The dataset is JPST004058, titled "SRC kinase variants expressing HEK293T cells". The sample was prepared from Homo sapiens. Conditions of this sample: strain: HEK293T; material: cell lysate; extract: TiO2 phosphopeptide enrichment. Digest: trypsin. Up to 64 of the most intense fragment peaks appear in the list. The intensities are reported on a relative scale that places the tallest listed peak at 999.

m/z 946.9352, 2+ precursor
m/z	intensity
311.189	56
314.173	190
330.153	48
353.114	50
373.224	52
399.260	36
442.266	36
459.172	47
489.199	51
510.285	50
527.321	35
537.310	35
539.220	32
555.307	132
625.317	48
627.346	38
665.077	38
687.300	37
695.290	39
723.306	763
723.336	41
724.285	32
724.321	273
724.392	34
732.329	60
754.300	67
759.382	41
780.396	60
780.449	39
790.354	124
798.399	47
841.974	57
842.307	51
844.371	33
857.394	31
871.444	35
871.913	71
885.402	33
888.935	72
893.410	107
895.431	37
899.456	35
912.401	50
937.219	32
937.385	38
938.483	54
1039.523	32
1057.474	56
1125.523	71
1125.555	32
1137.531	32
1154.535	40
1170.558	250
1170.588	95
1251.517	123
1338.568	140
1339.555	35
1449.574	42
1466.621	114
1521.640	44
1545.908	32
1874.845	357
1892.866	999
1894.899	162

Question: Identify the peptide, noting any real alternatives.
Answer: AELLQSDENGIPSS[Phospho]PQK, probability 95%

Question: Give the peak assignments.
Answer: 1892.866 p, 723.306 y6, 1170.558 b11, 314.173 b3, 1338.568 y12, 555.307 b5, 790.354 y14²⁺, 1251.517 y11, 1466.621 y13, 893.410 y8, 1057.474 b10, 625.317 b6-NH3, 1521.640 b14, 1449.574 y13-NH3, 442.266 internal-LLQS, 537.310 b5-H2O, 539.220 y4

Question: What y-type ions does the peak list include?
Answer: y4, y6, y8, y11, y12, y13 and y14.